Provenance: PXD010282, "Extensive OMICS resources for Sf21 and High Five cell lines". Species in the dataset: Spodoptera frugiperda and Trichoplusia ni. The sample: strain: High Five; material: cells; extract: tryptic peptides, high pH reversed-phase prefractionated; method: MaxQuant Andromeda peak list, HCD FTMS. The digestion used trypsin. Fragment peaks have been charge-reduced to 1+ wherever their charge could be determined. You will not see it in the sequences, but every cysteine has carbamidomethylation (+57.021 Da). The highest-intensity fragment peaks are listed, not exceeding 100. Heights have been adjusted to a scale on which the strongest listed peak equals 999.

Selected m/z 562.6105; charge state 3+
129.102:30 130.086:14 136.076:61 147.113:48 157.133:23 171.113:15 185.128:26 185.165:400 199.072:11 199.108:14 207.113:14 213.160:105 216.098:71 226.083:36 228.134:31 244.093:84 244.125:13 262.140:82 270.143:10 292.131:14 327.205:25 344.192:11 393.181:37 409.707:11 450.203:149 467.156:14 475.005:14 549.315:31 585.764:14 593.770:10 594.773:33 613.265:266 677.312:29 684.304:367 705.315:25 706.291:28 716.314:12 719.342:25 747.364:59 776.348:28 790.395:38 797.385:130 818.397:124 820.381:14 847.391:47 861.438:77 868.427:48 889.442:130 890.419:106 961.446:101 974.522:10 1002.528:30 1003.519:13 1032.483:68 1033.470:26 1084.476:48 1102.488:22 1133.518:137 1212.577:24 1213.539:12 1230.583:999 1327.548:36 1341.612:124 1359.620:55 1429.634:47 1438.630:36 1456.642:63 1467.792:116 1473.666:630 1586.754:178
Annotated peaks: none
Peptide call: none found